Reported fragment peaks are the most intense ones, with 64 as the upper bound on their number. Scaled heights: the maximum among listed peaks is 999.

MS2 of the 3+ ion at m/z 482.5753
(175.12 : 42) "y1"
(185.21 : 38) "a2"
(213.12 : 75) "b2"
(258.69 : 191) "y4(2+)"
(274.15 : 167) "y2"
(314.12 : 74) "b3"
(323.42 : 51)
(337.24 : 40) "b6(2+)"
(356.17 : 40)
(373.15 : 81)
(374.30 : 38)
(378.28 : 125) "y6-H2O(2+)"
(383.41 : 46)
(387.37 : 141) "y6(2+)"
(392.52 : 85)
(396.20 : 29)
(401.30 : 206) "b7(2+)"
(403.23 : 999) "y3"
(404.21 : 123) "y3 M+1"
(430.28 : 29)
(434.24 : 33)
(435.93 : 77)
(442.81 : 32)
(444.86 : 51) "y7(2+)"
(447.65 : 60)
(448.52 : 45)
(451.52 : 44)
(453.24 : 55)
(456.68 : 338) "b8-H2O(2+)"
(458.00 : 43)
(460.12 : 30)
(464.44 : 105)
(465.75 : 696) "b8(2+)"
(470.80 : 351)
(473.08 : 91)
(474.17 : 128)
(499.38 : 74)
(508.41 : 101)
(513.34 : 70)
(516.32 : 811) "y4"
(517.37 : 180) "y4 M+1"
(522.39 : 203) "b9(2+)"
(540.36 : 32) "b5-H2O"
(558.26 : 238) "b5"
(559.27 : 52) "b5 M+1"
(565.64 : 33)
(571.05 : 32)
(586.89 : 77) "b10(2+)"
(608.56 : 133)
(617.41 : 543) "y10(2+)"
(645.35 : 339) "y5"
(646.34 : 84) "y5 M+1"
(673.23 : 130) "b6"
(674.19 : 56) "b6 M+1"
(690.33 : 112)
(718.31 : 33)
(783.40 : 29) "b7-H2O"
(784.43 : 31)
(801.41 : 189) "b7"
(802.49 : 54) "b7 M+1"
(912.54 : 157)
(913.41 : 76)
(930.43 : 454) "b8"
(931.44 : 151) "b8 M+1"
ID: VLTDEDQEIEVR (0.99)
Modified residues: none
Chemical formula: C60H100N16O25
Calculated monoisotopic mass: 1444.7046 Da
Error: -0.3 ppm
Cleavages seen: 9 of 11
Taxon: Clostridioides difficile
Neutral mass: 1444.704 Da
Residues the ladder does not order: V1-L2, D4-E5

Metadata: Source species: Clostridioides difficile 050-P50-2011. Sample conditions: material: cells (cytoplasmic proteome); genotype: wild type; treatment: high iron; dose: 15 µM iron; time: exponential growth phase; medium: Clostridium difficile minimal medium (CDMM). Proteins were digested with trypsin. The instrument was LTQ Orbitrap Elite, and the fragmentation method was CID. The fragment scans are low resolution (about ±0.5 m/z).